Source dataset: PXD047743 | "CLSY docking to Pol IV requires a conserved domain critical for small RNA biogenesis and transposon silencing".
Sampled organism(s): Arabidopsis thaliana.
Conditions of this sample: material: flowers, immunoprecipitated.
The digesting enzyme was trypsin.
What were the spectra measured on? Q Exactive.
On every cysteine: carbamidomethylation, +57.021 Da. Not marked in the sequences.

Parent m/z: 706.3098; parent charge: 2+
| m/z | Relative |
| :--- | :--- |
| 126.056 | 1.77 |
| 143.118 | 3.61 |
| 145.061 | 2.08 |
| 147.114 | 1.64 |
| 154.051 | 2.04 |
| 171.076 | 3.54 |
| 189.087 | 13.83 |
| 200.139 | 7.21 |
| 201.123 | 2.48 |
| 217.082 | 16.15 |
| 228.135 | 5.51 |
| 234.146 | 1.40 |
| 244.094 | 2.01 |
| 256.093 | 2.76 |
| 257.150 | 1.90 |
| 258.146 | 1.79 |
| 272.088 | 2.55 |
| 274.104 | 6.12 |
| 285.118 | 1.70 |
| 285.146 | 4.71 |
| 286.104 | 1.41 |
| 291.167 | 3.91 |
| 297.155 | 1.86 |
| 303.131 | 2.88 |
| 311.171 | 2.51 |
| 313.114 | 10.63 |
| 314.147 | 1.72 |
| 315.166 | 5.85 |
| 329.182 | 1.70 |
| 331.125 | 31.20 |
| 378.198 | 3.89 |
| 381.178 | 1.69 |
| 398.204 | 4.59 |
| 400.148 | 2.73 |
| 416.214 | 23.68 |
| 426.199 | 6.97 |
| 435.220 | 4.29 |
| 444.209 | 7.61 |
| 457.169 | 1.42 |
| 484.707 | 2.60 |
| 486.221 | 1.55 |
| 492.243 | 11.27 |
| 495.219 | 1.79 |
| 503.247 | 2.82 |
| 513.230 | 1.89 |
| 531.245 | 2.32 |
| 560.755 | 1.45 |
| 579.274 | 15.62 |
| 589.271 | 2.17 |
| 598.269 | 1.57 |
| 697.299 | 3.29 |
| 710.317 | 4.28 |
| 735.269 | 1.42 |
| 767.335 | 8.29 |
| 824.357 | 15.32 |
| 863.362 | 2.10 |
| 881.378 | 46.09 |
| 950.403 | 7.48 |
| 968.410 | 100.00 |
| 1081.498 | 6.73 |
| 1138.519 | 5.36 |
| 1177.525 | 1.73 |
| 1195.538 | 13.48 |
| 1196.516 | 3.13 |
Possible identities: {"SEGGISGGGMSGGSGSK": "99%"}
PTMs: none
Monoisotopic mass: 1410.6045 Da
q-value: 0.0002
Order not shown by the fragments: S1-E2
Fragment annotation:
968.410  y12
881.378  y11
331.125  b4
416.214  a5
217.082  b2
579.274  y7
824.357  y10
189.087  a2
1195.538  y15
492.243  y6
313.114  b4-H2O
767.335  y9
444.209  b5
950.403  y12-H2O
426.199  b5-H2O
1081.498  y13
274.104  b3
315.166  GGIS internal
228.135  GGI internal
1138.519  y14
435.220  y5
710.317  y8
291.167  y3
378.198  y4
697.299  precursor-H2O 2+
303.131  a4
503.247  a6
256.093  b3-H2O
484.707  y12 2+
201.123  IS internal
531.245  b6
589.271  y15-H2O 2+
863.362  y11-H2O
145.061  SG internal
244.094  EGG internal
513.230  b6-H2O
258.146  GIS internal
1177.525  y15-H2O
147.114  y1
598.269  y15 2+
560.755  y14-H2O 2+
234.146  y2